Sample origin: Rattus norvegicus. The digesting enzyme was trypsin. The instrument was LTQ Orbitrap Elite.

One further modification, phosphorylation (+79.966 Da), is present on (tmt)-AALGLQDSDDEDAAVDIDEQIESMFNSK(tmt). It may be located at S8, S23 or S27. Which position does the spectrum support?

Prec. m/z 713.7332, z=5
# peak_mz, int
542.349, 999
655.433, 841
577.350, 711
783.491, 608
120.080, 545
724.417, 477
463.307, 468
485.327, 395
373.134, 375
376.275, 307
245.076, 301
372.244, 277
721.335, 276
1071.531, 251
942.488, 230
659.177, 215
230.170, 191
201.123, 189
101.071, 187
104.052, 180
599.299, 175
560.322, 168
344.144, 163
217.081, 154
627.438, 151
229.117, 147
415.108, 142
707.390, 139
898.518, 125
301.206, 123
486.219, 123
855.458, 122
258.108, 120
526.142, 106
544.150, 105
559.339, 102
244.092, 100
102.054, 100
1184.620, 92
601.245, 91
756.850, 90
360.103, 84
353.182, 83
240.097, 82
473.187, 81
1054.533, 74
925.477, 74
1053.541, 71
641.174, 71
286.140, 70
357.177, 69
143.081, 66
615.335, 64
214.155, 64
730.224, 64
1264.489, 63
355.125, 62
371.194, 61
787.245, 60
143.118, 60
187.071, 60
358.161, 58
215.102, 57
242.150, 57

The modification is on S8: (tmt)-AALGLQDS(ph)DDEDAAVDIDEQIESMFNSK(tmt). What is seen for y6 at 942.488, y7 at 1071.531 and y8 at 1184.620 fits S8 and does not fit S23. It is S8, and not S27, that fits y2 at 463.307, y3 at 577.350 and y4 at 724.417.

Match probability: 99%
Explained peaks:
376.275  y1
463.307  y2
577.350  y3
724.417  y4
855.458  y5
942.488  y6
1071.531  y7
1184.620  y8
301.206  b1
372.244  b2
485.327  b3
542.349  b4
655.433  b5
783.491  b6
898.518  b7
559.339  y3-H2O
560.322  y3-NH3
707.390  y4-NH3
627.438  a5
143.081  internal-AA
187.071  internal-DA
201.123  internal-DI-CO
214.155  internal-LQ-CO
215.102  internal-VD
217.081  internal-ES
229.117  internal-DI
240.097  internal-EQ-H2O
242.150  internal-LQ
244.092  internal-QD
245.076  internal-DE
258.108  internal-EQ
286.140  internal-AVD
344.144  internal-DID
353.182  internal-EQI-H2O
355.125  internal-DEQ-H2O
357.177  internal-LQD
358.161  internal-IDE
360.103  internal-DDE
371.194  internal-EQI
373.134  internal-DEQ
473.187  internal-DIDE
486.219  internal-IDEQ
101.071  imm. Q
102.054  imm. E
104.052  imm. M
120.080  imm. F
230.170  cleaved tag